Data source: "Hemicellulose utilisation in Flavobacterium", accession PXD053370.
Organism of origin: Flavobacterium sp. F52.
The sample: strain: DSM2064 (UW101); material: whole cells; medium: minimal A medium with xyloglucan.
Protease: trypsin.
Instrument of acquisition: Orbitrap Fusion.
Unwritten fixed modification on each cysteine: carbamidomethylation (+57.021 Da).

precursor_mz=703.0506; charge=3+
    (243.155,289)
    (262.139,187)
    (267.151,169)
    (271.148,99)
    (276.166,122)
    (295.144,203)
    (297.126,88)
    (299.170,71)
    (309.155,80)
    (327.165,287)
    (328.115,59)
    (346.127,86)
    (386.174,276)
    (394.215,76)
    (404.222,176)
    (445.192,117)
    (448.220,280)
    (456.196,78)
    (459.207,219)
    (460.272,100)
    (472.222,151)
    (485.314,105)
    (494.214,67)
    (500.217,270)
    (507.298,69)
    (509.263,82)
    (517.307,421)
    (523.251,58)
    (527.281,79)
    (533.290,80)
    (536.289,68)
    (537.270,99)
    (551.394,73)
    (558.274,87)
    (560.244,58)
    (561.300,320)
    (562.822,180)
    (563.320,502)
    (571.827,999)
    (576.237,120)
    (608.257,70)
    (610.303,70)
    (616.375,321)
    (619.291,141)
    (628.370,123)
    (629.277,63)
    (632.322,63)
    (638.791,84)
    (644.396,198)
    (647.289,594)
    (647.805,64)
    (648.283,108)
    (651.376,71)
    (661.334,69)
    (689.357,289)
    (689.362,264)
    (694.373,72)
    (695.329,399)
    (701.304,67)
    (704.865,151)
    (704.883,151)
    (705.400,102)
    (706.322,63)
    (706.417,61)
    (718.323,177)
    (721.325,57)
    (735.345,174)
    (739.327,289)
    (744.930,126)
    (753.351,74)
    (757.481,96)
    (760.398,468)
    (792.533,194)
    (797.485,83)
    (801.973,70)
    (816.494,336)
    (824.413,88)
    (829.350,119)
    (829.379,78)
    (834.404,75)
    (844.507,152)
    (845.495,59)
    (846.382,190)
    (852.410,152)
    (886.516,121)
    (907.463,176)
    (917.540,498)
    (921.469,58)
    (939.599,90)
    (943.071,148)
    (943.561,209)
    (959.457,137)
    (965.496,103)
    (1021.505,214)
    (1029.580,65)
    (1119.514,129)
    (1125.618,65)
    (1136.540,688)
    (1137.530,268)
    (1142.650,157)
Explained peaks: 276.17 (y(2)); 404.22 (y(3)); 517.31 (y(4)); 616.38 (y(5)); 816.49 (y(7)); 917.54 (y(8)); 1142.65 (y(10)); 571.83 (y(10)(2+)); 628.37 (y(11)(2+)); 295.14 (b(2)); 394.22 (b(3)); 739.33 (b(6)); 852.41 (b(7)); 965.50 (b(8)); 1125.62 (y(10)-NH3); 562.82 (y(10)-H2O(2+)); 563.32 (y(10)-NH3(2+)); 721.33 (b(6)-H2O); 834.40 (b(7)-H2O); 267.15 (a(2)); 824.41 (a(7)); 309.16 (int(PQT-H2O)); 327.17 (int(PQT)); 445.19 (int(VSEE)); 459.21 (int(SEEI)); 527.28 (int(PQTLS))
Best hit: FFVSEEILPQTLSVLQTR, 99%
Mods: none
Molecular formula: C97H155N23O29
Mass error: -2.9 ppm
Bonds covered: 11 of 17
Protein: Glycine dehydrogenase (decarboxylating) (gcvP, A0AAC9D079)
Residues: 183-200